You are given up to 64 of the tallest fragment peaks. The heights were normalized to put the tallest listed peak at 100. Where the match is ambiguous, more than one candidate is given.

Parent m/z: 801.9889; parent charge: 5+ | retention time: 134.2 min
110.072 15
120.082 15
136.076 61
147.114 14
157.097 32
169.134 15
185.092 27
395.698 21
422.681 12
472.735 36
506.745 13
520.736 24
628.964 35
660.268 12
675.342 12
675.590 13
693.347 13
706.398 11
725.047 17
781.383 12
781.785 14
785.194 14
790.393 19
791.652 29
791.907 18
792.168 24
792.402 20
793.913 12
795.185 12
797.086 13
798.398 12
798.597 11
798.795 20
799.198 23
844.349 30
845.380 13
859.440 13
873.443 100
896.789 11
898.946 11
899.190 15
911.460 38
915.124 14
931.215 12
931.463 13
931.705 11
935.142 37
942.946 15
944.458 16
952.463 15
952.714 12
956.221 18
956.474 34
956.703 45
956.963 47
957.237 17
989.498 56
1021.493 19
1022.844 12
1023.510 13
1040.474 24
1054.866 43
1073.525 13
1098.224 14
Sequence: SPTEYHEPVYANPFYRPTTPQRETVTPGPNFQER [toss-up]
Assigned peaks:
873.443 y22^3+
136.076 imm(Y)
989.498 y25^3+
1054.866 y27^3+
911.460 y23^3+
935.142 y24^3+
472.735 y8^2+
157.097 a2
844.349 b7
185.092 b2
520.736 b9^2+
1040.474 b9
395.698 y6^2+
798.795 parent-17^5+ M+1
790.393 y6
1021.493 b26^3+
944.458 y8
120.082 imm(F)
110.072 imm(H)
422.681 b7^2+
798.398 parent-18^5+
798.597 parent-17^5+

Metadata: The sample was prepared from Homo sapiens. Conditions of this sample: method: Q Exactive, LC-MS/MS. Proteolysis: trypsin. How were the ions fragmented? By HCD.